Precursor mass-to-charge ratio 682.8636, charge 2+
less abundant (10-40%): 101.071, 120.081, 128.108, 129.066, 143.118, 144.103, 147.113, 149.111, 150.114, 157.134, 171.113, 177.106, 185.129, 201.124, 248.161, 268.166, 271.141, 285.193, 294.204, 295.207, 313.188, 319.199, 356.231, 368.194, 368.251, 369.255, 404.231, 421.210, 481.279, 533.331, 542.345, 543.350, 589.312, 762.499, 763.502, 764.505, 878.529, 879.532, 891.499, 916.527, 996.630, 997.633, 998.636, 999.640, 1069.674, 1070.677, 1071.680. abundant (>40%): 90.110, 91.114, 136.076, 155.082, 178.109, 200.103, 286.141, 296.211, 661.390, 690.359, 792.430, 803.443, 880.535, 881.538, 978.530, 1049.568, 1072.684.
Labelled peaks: 147.113 [y1] | 404.231 [y3] | 589.312 [y5] | 690.359 [y6] | 803.443 [y7] | 916.527 [y8] | 171.113 [b2] | 286.141 [b3] | 201.124 [y2-NH3] | 143.118 [a2] | 101.071 [Imm-Q] | 136.076 [Imm-Y]
Sequence: VADYIITGQWAK
Certainty: 0.99
Close rivals: n/a
Mods: none
Calculated monoisotopic mass: 1363.7136 Da
Precursor mass error: -0.7 ppm
Matched intensity: 17%
Cleavages seen: 8 of 11
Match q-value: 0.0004
Measured neutral mass: 1363.713 Da
Order not fixed by the main ion series: V1-A2, G8-Q9, W10-A11

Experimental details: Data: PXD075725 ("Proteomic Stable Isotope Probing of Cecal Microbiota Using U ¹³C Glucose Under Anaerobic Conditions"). Experimental condition: organism: mouse cecal microbiota; treatment: 100% U-13C glucose labelling; medium: deoxygenated M9 medium with 0.3 g/L sodium thioglycolate; setting: anaerobic incubation. Digestion: trypsin. Recorded with HCD fragmentation (instrument: Orbitrap Fusion Lumos).